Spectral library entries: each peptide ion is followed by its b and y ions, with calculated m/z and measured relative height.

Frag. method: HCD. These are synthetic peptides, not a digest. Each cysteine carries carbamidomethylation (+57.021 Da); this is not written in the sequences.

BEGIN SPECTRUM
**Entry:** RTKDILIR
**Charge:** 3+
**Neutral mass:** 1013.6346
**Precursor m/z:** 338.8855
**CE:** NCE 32
175.119   609 y1
251.143   410 b4(2+)
258.156   140 b2
288.203   579 y2
307.685   30 b5(2+)
386.251   240 b3
401.287   999 y3
501.278   709 b4
514.371   280 y4
614.362   70 b5
629.398   150 y5
END SPECTRUM

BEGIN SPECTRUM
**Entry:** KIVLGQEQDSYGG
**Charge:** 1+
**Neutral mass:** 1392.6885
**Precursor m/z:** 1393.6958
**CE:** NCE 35
242.186   100 b2
296.124   80 y3
341.255   420 b3
454.339   649 b4
498.183   40 y5
511.360   340 b5
626.242   170 y6
639.419   839 b6
755.284   130 y7
768.461   979 b7
896.520   529 b8
940.364   120 y9
1011.547   999 b9
1053.448   190 y10
1098.579   440 b10
1152.517   60 y11
1261.642   330 b11
1318.664   90 b12
END SPECTRUM

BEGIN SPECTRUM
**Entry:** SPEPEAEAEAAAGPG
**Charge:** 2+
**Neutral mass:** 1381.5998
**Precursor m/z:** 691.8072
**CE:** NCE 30
173.092   999 y2
185.092   20 b2
230.114   440 y3
301.151   70 y4
314.135   20 b3
372.188   20 y5
540.230   20 b5
611.267   30 b6
740.310   50 b7
811.347   40 b8
940.389   100 b9
1011.427   110 b10
1082.464   70 b11
1153.501   40 b12
1210.522   60 b13
END SPECTRUM

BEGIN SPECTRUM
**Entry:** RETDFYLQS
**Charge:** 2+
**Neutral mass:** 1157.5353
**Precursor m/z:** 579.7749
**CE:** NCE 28
106.050   30 y1
234.108   170 y2
347.193   20 y3
406.682   50 b6(2+)
463.224   40 b7(2+)
502.226   100 b4
649.294   370 b5
812.357   999 b6
925.441   599 b7
1053.500   30 b8
END SPECTRUM

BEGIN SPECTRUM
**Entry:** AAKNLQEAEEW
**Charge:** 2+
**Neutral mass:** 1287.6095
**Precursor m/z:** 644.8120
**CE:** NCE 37
143.081   80 b2
205.097   999 y1
271.176   90 b3
313.685   40 b6(2+)
334.140   70 y2
378.206   70 b7(2+)
385.219   210 b4
498.303   250 b5
626.362   140 b6
755.405   140 b7
826.442   90 b8
955.484   100 b9
1084.527   40 b10
END SPECTRUM

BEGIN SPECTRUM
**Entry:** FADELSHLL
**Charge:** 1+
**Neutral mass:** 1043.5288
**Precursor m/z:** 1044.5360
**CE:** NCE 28
334.140   50 b3
382.245   380 y3
463.182   70 b4
469.277   260 y4
576.266   30 b5
582.361   70 y5
663.298   100 b6
711.404   90 y6
800.357   699 b7
826.430   60 y7
913.441   999 b8
END SPECTRUM

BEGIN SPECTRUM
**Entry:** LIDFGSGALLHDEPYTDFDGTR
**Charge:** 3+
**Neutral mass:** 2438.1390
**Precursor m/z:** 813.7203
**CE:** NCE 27
175.119   12 y1
227.175   256 b2
333.188   110 y3
342.202   231 b3
448.215   12 y4
489.271   24 b4
536.241   37 y9(2+)
546.292   12 b5
595.283   61 y5
710.310   37 y6
726.805   49 y12(2+)
761.383   24 b8
783.347   37 y13(2+)
811.358   37 y7
839.889   37 y14(2+)
875.408   24 y15(2+)
903.918   97 y16(2+)
947.434   110 y17(2+)
974.421   24 y8
975.945   390 y18(2+)
1049.479   268 y19(2+)
1071.474   134 y9
1106.993   999 y20(2+)
1163.535   73 y21(2+)
1200.517   49 y10
1315.544   61 y11
1368.679   12 b13
1452.603   73 y12
1565.687   24 y13
END SPECTRUM

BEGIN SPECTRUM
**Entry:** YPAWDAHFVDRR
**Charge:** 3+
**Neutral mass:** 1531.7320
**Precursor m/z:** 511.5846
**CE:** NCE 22
166.114   146 y2(2+)
175.119   21 y1
261.123   167 b2
331.220   42 y2
332.160   62 b3
450.744   187 y7(2+)
508.257   146 y8(2+)
601.297   312 y9(2+)
633.267   42 b5
636.815   999 y10(2+)
685.342   645 y11(2+)
1202.526   21 b10
END SPECTRUM

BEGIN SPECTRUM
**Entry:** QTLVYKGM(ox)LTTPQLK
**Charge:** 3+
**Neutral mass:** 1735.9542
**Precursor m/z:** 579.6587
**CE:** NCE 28
147.113   141 y1
230.114   141 b2
243.158   11 y4(2+)
260.197   87 y2
343.198   33 b3
344.205   11 y6(2+)
388.255   22 y3
442.266   22 b4
485.308   315 y4
502.776   22 y9(2+)
566.823   293 y10(2+)
586.356   195 y5
648.355   999 y11(2+)
687.404   206 y6
697.889   467 y12(2+)
754.431   369 y13(2+)
795.932   22 b14(2+)
800.488   109 y7
804.955   87 y14(2+)
947.523   22 y8
1004.544   141 y9
1132.639   11 y10
END SPECTRUM

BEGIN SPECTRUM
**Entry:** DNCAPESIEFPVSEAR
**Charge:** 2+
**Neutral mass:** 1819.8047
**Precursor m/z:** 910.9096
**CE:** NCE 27
175.119   40 y1
230.077   70 b2
246.156   50 y2
375.199   20 y3
390.108   260 b3
461.145   140 b4
462.231   70 y4
561.299   10 y5
658.352   390 y6
680.841   290 y12(2+)
716.359   70 y13(2+)
774.272   20 b7
796.375   20 y14(2+)
805.420   240 y7
887.356   20 b8
934.463   310 y8
1016.399   30 b9
1047.547   110 y9
1134.579   150 y10
1163.467   20 b10
1263.622   40 y11
1360.674   999 y12
1431.711   100 y13
END SPECTRUM

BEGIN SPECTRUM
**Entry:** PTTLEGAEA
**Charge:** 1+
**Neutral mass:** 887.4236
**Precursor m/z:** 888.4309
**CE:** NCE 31
199.108   260 b2
300.155   999 b3
413.239   506 b4
476.199   156 y5
542.282   714 b5
670.341   298 b7
799.383   208 b8
END SPECTRUM

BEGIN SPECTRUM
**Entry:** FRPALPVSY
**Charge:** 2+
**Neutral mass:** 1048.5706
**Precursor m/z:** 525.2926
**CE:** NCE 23
182.081   340 y1
269.113   999 y2
304.177   70 b2
341.705   330 b6(2+)
391.240   130 b7(2+)
434.756   320 b8(2+)
465.234   400 y4
472.267   20 b4
578.318   20 y5
585.351   709 b5
746.408   60 y7
781.472   999 b7
868.504   290 b8
END SPECTRUM